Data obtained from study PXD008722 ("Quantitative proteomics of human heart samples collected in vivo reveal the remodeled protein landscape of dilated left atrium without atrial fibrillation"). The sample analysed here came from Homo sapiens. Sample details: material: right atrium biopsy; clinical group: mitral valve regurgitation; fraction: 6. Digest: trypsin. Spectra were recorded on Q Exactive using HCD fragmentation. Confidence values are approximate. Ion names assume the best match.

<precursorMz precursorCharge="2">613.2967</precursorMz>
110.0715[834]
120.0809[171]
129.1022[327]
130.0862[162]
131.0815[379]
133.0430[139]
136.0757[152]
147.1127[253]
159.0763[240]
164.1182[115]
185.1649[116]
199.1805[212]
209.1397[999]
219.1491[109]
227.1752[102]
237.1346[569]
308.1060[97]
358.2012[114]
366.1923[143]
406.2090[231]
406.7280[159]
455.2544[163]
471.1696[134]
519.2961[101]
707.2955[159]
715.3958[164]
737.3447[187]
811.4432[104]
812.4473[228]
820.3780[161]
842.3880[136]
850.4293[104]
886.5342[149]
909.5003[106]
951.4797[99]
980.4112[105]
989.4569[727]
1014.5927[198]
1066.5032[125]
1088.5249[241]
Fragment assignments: 147.1127 = y1; 406.2090 = y3; 519.2961 = y4; 842.3880 = y6; 989.4569 = y7; 1088.5249 = y8; 237.1346 = b2; 707.2955 = b5; 820.3780 = b6; 980.4112 = b7; 129.1022 = y1-H2O; 130.0862 = y1-NH3; 366.1923 = b3-H2O; 209.1397 = a2; 308.1060 = internal FC(+57.02); 471.1696 = internal FC(+57.02)Y; 110.0715 = immonium H; 120.0809 = immonium F; 133.0430 = immonium C(cam); 136.0757 = immonium Y
Top hit: HVFC(+57.02)YLC(+57.02)VK
P(correct): 99%
Mods: carbamidomethylation on C4 and carbamidomethylation on C7
Formula: C56H84N14O13S2
Intensity explained: 65%
Bonds covered: 7 of 8
Taxon: Homo sapiens